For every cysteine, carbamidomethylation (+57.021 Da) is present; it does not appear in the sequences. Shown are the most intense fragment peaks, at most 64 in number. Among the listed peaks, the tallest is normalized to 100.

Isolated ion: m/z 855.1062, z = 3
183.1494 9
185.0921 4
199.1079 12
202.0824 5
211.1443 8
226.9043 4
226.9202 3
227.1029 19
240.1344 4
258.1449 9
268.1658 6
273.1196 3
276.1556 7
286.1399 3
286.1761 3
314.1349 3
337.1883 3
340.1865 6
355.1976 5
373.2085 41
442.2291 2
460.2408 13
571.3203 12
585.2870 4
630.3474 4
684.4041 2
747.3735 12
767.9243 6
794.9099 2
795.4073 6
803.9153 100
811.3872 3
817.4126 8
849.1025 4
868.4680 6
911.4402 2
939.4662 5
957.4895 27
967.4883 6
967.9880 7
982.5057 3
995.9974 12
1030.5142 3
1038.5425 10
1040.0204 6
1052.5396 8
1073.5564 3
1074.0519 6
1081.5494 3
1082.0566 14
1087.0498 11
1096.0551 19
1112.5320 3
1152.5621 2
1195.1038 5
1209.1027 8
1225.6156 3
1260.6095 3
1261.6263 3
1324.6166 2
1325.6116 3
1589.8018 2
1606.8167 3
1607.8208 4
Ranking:
1. IPIEELYRRYGTDPTQ(deam)GLSPEK (confidence 85%)
2. something unlisted (confidence 15%)
Chemical formula: C114H179N29O38; Theoretical neutral mass: 2562.2966 Da; Precursor mass error: +0.1 ppm; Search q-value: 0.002; Observed mass: 2562.297 Da; Residues the ladder does not order: I3-D13, P14-Q16
Assignments:
803.9153 → b13(2+)
373.2085 → y3
957.4895 → y9
1096.0551 → b19(2+)
227.1029 → internal PE
460.2408 → y4
995.9974 → b17(2+)
199.1079 → internal PT
1087.0498 → b19-H2O(2+)
183.1494 → a2
258.1449 → y2-H2O
1052.5396 → b18(2+)
211.1443 → b2
1209.1027 → b21(2+)
817.4126 → y21(3+)
967.9880 → b16(2+) M+1
276.1556 → y2
795.4073 → b13-NH3(2+)
340.1865 → internal PIE
967.4883 → b16(2+)
355.1976 → y3-H2O
585.2870 → internal PTQ(deam)GLS
849.1025 → p-H2O(3+)
1607.8208 → b13 M+1
185.0921 → internal SP
630.3474 → y6
1225.6156 → y21(2+)
1606.8167 → b13
982.5057 → y17-H2O(2+)
314.1349 → internal TDP
442.2291 → y4-H2O
1589.8018 → b13-NH3
794.9099 → b13-H2O(2+)

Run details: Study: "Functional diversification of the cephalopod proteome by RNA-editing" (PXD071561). The sample was prepared from Doryteuthis pealeii. Digestion enzyme: trypsin. Run on Orbitrap Exploris 480, fragmented with HCD.